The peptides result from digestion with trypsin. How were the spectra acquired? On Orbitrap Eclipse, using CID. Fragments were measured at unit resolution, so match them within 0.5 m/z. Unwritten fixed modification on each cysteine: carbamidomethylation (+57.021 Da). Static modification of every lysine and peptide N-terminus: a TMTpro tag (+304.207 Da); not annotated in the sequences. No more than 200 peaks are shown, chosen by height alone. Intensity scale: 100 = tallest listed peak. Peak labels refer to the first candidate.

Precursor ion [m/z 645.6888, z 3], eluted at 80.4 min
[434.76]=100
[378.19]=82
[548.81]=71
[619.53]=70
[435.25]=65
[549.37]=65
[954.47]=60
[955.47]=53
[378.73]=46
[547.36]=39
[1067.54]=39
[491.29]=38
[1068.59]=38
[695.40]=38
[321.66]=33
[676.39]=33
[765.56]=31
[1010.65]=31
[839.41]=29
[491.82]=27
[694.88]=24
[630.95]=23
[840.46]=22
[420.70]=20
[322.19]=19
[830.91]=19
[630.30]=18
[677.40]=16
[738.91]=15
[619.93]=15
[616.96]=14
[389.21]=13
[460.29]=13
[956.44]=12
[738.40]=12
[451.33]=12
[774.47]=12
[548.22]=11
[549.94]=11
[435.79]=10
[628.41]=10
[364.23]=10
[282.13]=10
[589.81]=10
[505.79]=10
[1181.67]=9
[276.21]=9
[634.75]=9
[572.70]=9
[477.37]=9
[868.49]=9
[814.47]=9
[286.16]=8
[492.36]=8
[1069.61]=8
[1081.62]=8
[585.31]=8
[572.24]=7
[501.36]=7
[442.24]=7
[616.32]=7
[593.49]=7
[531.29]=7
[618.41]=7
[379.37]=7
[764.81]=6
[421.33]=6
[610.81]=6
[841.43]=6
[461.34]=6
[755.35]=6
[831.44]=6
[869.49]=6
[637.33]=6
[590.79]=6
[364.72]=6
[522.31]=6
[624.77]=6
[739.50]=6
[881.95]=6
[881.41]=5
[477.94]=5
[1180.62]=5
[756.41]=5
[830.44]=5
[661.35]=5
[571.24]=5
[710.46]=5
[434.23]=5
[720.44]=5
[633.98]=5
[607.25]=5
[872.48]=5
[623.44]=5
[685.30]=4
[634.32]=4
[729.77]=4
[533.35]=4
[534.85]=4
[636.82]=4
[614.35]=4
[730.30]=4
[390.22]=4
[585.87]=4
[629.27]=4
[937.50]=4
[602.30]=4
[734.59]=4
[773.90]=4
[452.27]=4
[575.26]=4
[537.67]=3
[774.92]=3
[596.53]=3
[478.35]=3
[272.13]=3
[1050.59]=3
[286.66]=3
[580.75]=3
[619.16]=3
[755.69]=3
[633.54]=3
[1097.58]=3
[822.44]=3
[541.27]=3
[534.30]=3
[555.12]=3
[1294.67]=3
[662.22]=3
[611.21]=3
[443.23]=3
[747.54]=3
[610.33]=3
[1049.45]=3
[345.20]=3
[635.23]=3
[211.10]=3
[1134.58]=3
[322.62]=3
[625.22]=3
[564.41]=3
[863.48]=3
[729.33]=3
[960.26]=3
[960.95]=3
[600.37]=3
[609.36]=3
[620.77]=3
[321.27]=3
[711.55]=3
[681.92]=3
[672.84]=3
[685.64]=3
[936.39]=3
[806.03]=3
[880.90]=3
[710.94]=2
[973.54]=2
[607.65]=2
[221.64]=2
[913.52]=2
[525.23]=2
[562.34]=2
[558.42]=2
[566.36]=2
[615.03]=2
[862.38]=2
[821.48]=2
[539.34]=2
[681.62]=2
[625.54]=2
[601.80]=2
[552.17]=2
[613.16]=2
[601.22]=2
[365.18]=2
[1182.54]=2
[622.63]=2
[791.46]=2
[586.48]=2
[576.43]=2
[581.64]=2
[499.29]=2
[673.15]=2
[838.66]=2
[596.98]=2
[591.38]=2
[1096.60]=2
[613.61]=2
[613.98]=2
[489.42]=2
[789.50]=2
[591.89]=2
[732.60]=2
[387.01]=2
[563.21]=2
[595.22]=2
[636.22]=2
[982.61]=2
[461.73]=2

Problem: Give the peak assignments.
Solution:
276.21 y2
389.21 y3
460.29 y4
547.36 y5
676.39 y6
839.41 y7
420.70 y7^2
954.47 y8
1067.54 y9
1180.62 y10
571.24 b2
286.16 b2^2
321.66 b3^2
378.19 b4^2
868.49 b5
434.76 b5^2
491.29 b6^2
1096.60 b7
548.81 b7^2
630.30 b8^2
694.88 b9^2
830.91 b12^2
614.35 a3
738.40 b10^2 or y13-18^2
390.22 y3 iso1
548.22 y5 iso1
677.40 y6 iso1
869.49 b5 iso1

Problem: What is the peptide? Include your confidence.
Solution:
* HEALLLDYESALTR (confident)

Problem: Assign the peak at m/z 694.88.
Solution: For m/z 694.88, the assignment is b9^2: the first 9 residues (HEALLLDYE), charge 2+.

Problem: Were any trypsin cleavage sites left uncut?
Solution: It has none.